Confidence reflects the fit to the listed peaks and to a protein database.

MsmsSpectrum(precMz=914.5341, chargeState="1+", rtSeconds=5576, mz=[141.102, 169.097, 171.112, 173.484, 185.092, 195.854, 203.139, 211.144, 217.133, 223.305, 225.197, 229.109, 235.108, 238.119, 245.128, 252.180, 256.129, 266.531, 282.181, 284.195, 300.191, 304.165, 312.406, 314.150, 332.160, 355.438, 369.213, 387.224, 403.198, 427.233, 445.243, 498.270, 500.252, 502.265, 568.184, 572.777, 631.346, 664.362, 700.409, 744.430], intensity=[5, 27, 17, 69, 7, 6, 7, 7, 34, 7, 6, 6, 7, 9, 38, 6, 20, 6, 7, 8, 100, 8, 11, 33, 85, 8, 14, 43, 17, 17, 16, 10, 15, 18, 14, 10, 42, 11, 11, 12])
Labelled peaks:
171.112  b2
203.139  y2
238.119  int(SPA-H2O)
256.129  int(SPA)
282.181  y3-H2O
284.195  b3
300.191  y3
314.150  int(PFS-H2O)
332.160  int(PFS)
369.213  y4-H2O
387.224  y4
403.198  int(FSPA)
445.243  int(LPFS)
500.252  int(PFSPA)
631.346  y6
744.430  y7
Peptide: AVLPFSPAL (confident, 98%)
Chemical formula: C45H71N9O11 | Theoretical neutral mass: 913.5273 Da | Share of listed intensity explained: 56% | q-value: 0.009 | Neutral mass: 913.527 Da

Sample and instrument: Species of origin: Homo sapiens. Sample conditions: run type: fraction series; strain: SK-N-MC expressing HLA-A*02:01; material: cells; health: Ewing sarcoma; treatment: untreated; extract: HLA class I peptides (bb7.2 immunoprecipitation); fraction: 10. No digest: the peptides were measured without adding a protease. Instrument: Orbitrap Fusion.